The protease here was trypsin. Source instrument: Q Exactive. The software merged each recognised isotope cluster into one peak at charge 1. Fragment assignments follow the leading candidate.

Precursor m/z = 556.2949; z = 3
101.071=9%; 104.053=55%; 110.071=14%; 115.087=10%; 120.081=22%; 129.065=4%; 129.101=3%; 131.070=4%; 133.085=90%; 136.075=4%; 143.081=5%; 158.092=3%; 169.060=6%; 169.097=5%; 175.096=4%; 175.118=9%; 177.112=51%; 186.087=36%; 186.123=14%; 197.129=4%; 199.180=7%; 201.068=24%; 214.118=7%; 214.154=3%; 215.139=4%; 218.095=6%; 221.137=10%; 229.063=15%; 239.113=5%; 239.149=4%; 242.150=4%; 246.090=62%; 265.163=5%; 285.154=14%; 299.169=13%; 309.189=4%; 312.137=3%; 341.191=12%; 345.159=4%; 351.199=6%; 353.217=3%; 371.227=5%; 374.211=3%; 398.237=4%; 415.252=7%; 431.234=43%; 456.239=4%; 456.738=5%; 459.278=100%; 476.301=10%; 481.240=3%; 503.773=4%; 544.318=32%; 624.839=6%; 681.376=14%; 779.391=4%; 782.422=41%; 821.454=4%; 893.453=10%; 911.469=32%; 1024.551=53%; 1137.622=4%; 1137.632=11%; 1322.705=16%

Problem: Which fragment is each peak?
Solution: 246.090 = b2, 104.053 = Imm-M, 1024.551 = y10, 431.234 = y5, 782.422 = y8, 186.087 = internal GQ, 544.318 = y6, 911.469 = y9, 1322.705 = y13, 229.063 = b2-NH3, 285.154 = internal VGQ, 110.071 = Imm-H, 186.123 = internal NV-CO, 681.376 = y7, 299.169 = internal GQI, 341.191 = y7++, 1137.632 = y11, 893.453 = y9-H2O, 115.087 = internal AA-CO, 175.118 = y1, 101.071 = Imm-Q, 214.118 = internal NV, 218.095 = a2, 624.839 = y12-NH3++, 143.081 = internal AA, 239.113 = internal TH, 456.738 = y9++ isotope, 503.773 = y10-H2O++, 456.239 = y9++, 242.150 = internal QI, 129.065 = internal GA, 398.237 = internal VGQI, 345.159 = b3, 481.240 = internal LETH, 214.154 = internal QI-CO, 374.211 = y4, 158.092 = y1-NH3

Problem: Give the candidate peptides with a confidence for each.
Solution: MNVGQILETHLGGAAR
Reliability: high

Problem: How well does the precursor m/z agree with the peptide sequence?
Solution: With a calculated m/z of 556.2946, the error comes to +0.5 ppm.

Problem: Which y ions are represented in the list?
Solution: y1, y4, y5, y6, y7, y8, y9, y10, y11 and y13.

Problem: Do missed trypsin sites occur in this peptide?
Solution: It has none.

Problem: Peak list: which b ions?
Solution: b2 and b3.